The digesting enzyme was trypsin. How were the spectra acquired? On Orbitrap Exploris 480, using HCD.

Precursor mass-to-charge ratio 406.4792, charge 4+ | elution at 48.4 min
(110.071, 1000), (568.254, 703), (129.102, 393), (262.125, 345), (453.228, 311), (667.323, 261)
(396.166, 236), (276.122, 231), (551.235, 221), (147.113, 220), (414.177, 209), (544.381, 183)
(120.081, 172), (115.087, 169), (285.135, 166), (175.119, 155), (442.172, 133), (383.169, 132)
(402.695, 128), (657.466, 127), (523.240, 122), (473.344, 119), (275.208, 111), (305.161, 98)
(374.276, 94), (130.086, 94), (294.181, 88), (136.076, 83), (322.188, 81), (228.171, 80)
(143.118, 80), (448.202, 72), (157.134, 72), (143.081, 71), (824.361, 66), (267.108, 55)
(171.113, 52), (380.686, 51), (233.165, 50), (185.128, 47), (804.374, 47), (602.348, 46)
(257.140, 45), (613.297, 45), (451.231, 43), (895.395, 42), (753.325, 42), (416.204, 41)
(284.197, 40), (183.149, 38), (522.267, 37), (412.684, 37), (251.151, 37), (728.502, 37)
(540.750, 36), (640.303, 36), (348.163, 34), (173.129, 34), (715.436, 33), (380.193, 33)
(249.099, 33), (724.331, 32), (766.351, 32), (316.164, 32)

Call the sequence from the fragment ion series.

The 4+ precursor ion, m/z 406.4792, has neutral mass 1621.888 Da.

From the C-terminus, the y series, with water plus one proton (19.018) as its origin:
y1 147.113: +128.095 = K
y2 275.208: +128.095 = K
y3 374.276: +99.068 = V
y4 473.344: +99.068 = V
y5 544.381: +71.037 = A
y6 657.466: +113.085 = L/I
y7 728.502: +71.036 = A
Whole peptide (MH+) minus the last y ion: 894.39 = residues not identified by this step

Reading the b ions from the N-terminus, with a proton (1.007) as the start:
b2 143.081: +142.074 = a mass that would fit A + A
b 522.267: +379.186 = residues not identified by this step
b 766.351: +244.084 = a gap that may be D + E, or M(+15.99) + P (this step gives no order)
b 895.395: +129.044 = E

Putting the steps together: [gap 142.074][gap 379.186][gap 244.084]EALAVVKK. This is not a full sequence. L = Leu or Ile.

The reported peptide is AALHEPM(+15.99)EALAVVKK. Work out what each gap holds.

142.074: AA, 142.074 by calculation
379.186: LHE, 379.186 by calculation
244.084: PM(+15.99), 244.088 by calculation
Peptide mass: 1621.886 Da (calculated).

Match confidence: 0.99
Assignments: 147.11: y1, 275.21: y2, 374.28: y3, 473.34: y4, 544.38: y5, 657.47: y6, 728.50: y7, 143.08: b2, 522.27: b5, 766.35: b7, 895.40: b8, 448.20: b8++, 129.10: y1-H2O, 130.09: y1-NH3, 115.09: a2, 228.17: a3, 284.20: int(LAV), 322.19: int(ALH), 380.19: int(LHE), 451.23: int(ALHE), 110.07: immonium H